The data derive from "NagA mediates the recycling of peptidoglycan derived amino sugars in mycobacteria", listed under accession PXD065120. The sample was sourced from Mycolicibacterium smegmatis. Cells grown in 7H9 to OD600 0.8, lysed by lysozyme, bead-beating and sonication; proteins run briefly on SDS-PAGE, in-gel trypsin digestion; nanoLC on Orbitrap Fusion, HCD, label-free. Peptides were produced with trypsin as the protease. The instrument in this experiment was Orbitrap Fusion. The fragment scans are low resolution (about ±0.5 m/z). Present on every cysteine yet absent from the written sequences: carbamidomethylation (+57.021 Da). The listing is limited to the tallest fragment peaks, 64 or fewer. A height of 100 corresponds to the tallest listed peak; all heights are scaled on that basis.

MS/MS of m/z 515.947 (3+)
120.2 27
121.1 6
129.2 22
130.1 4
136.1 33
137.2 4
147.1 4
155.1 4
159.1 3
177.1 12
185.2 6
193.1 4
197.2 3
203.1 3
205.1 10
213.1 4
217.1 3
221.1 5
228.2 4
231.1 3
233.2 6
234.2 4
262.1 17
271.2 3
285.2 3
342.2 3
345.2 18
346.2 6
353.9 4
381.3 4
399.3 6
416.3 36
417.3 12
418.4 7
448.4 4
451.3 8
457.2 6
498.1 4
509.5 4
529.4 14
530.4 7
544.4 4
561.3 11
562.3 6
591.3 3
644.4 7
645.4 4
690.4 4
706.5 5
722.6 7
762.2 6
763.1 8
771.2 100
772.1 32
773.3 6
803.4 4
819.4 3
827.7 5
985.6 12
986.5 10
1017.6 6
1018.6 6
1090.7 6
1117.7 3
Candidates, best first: {"YGVKIPDEDLAGLR": 0.99}
Formula: C69H112N18O22
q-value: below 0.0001
Source protein: Meromycolate extension acyl carrier protein (acpM, A0R0B3)
Protein's organism: Mycolicibacterium smegmatis
Stretches of unproven order: Y1-G2, V3-K4, P6-E8, G12-R14
Annotated peaks:
416.3: y4
136.1: imm. Y
345.2: y3
529.4: y5
985.6: y9
417.3: y4 13C
561.3: b5
644.4: y6
399.3: y4-17
1017.6: b9
221.1: b2
193.1: a2
544.4: b5-17
448.4: b4
271.2: y2-17
203.1: b2-18